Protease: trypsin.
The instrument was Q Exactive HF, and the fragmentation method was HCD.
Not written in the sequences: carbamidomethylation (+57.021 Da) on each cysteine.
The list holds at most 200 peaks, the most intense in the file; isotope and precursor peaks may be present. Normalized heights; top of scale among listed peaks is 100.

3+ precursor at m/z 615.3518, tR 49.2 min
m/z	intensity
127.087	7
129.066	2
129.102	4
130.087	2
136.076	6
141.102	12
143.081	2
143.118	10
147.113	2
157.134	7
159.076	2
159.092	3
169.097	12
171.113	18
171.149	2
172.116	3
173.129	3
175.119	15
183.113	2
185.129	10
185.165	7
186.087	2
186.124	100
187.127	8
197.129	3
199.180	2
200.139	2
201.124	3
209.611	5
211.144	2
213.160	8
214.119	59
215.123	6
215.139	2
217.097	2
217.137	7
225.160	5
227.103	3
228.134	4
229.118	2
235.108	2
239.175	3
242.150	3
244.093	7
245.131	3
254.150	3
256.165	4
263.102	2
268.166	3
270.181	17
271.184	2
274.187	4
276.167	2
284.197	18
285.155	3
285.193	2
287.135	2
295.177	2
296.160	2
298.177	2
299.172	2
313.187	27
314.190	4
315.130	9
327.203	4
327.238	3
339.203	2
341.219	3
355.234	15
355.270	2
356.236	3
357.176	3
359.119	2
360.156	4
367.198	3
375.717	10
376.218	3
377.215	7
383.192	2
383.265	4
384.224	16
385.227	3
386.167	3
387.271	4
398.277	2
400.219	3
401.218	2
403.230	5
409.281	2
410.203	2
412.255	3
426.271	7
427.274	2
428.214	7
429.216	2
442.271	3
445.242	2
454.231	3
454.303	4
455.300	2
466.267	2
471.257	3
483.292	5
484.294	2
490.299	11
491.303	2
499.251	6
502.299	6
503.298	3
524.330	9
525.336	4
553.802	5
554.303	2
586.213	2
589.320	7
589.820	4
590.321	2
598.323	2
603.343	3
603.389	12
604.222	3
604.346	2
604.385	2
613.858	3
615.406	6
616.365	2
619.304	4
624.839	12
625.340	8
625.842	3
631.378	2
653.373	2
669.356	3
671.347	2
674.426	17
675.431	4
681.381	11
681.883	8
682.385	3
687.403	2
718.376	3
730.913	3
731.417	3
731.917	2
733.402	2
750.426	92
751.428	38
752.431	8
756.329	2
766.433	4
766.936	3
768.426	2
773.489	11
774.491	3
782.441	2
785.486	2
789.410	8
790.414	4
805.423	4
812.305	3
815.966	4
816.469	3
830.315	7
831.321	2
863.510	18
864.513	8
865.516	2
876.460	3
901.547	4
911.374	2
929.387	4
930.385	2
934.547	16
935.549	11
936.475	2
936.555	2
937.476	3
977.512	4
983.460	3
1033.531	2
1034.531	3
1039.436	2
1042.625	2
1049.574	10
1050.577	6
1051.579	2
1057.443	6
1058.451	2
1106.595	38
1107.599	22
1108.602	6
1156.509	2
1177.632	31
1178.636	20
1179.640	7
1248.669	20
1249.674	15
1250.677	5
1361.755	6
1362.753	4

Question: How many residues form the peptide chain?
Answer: Number of residues: 18.

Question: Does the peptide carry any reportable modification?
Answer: The answer is no.

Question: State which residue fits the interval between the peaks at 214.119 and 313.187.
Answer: Difference 99.068, in line with valine (V) (residue mass 99.068).

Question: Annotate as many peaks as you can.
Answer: y(1) +R at 175.119; y(2) +V at 274.187; y(3) +I at 387.271; y(4) +H at 524.330; y(5) +E at 653.373; y(6) +P at 750.426; y(6)++ at 375.717; y(7) +L at 863.510; y(8) +A at 934.547; y(9) +D at 1049.574; y(10) +G at 1106.595; y(10)++ at 553.802; y(11) +A at 1177.632; y(11)++ at 589.320; y(12) +A at 1248.669; y(12)++ at 624.839; y(13) +L at 1361.755; y(13)++ at 681.381; y(14)++ +V at 730.913; y(15)++ +A at 766.433; y(16)++ +V at 815.966; b(2) +NV at 214.119; b(3) +V at 313.187; b(4) +A at 384.224; b(5) +V at 483.292; y(6)-NH3 at 733.402; b(3)-H2O at 295.177; b(3)-NH3 at 296.160; b(4)-NH3 at 367.198; b(5)-NH3 at 466.267; a(2) at 186.124; a(3) at 285.193; a(5) at 455.300; int AG at 129.066; int AA at 143.081; int VA-CO at 143.118; int LA-CO at 157.134; int VA at 171.113; int LA at 185.129; int VL-CO at 185.165; int LP at 211.144; int VL at 213.160; int PE at 227.103; int AGD at 244.093; int LAA at 256.165; int VVA at 270.181; int AVL at 284.197; int AAGD at 315.130; int AVLA at 355.234; int GDAL at 357.176; int VAVL at 383.265; int VA 13C at 172.116; a(2) 13C at 187.127; b(2) 13C at 215.123; int VVA 13C at 271.184; b(3) 13C at 314.190; int AVLA 13C at 356.236; y(6)++ 13C at 376.218; b(4) 13C at 385.227; b(5) 13C at 484.294; y(4) 13C at 525.336; y(10)++ 13C at 554.303; y(11)++ 13C at 589.820; y(11)++ 13C2 at 590.321; y(12)++ 13C at 625.340; y(12)++ 13C2 at 625.842; y(13)++ 13C at 681.883; y(13)++ 13C2 at 682.385; y(14)++ 13C at 731.417; y(14)++ 13C2 at 731.917; y(6) 13C at 751.428; y(6) 13C2 at 752.431; y(15)++ 13C at 766.936; y(16)++ 13C at 816.469; y(7) 13C at 864.513; y(7) 13C2 at 865.516; y(8) 13C at 935.549; y(8) 13C2 at 936.555; y(9) 13C at 1050.577; y(9) 13C2 at 1051.579; y(10) 13C at 1107.599; y(10) 13C2 at 1108.602; y(11) 13C at 1178.636; y(11) 13C2 at 1179.640; y(12) 13C at 1249.674; y(12) 13C2 at 1250.677; y(13) 13C at 1362.753

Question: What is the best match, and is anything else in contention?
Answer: NVVAVLAAGDALPEHIVR, 99%

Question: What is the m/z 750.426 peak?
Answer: Peak at m/z 750.426, assigned y(6): the last 6 residues (PEHIVR), charge 1+.

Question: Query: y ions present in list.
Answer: y1, y2, y3, y4, y5, y6, y7, y8, y9, y10, y11, y12, y13, y14, y15 and y16.